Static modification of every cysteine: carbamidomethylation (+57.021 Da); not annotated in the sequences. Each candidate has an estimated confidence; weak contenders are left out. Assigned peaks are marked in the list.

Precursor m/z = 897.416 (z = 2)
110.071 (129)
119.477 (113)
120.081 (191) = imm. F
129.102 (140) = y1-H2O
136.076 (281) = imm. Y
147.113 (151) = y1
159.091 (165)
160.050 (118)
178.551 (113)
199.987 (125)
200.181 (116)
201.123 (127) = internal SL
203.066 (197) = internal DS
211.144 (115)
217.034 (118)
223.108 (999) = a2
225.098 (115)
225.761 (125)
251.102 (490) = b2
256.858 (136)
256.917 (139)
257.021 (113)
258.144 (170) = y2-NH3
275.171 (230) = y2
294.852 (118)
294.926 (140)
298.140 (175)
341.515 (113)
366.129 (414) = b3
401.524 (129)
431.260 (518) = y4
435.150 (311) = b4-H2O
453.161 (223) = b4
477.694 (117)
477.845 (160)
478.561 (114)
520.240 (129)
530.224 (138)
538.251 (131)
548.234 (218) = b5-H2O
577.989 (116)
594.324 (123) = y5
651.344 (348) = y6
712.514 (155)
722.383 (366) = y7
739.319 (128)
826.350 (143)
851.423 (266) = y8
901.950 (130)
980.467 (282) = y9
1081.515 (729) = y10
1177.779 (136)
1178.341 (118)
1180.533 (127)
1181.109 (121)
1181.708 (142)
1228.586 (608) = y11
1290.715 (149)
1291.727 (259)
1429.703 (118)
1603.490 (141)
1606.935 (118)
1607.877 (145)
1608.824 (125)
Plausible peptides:
  SYDSLFTEEAGYGVQK (confident, 99%)
PTMs: none
Formula: C80H116N18O29
Calculated monoisotopic mass: 1792.8156 Da
Source protein: Predicted coiled-coil protein (A0A0F7STQ0)
Protein positions: 187-202
Observed mass: 1792.817 Da

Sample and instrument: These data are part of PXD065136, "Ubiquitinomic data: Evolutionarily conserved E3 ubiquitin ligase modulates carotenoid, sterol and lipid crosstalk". The sample derives from Phaffia rhodozyma. Recorded for this sample: strain: CBS 6938; material: cells; time: 12 h culture; extract: K-ε-GG ubiquitin remnant peptide enrichment. The peptides result from digestion with trypsin. Precursors were fragmented using HCD; instrument: Q Exactive HF-X.